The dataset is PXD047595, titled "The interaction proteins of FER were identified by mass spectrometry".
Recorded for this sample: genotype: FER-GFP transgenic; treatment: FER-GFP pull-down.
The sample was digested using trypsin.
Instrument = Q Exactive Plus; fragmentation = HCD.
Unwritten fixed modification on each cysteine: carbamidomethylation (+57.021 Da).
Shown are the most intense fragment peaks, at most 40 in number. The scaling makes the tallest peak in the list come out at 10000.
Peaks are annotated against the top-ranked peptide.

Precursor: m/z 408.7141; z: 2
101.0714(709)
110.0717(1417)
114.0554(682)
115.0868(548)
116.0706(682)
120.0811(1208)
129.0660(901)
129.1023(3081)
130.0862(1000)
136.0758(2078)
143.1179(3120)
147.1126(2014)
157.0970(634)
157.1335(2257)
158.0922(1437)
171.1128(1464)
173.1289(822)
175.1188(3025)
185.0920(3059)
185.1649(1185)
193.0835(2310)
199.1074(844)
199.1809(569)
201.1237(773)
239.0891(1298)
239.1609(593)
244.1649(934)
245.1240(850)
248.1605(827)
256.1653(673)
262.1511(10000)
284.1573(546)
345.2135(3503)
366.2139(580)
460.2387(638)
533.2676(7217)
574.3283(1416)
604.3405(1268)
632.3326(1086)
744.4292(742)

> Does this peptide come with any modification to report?
Yes, acetylation on the N-terminus.

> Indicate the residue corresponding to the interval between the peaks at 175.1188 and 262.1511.
That is a gap of 87.0323, so it matches serine (S) (residue mass 87.0320).

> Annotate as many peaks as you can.
262.1511	y2
533.2676	y5
143.1179	internal AV-CO
185.0920	b2
175.1188	y1
171.1128	internal AV
158.0922	y1-NH3
632.3326	y6
245.1240	y2-NH3
114.0554	b1
256.1653	a3
157.0970	a2
284.1573	b3

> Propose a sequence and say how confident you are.
(+42.01)-AAVGVDSR
Chance of being right: 0.99

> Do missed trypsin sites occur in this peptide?
Missed sites: 0.

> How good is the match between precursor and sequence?
theoretical_mz=408.7141; error=-0.1 ppm.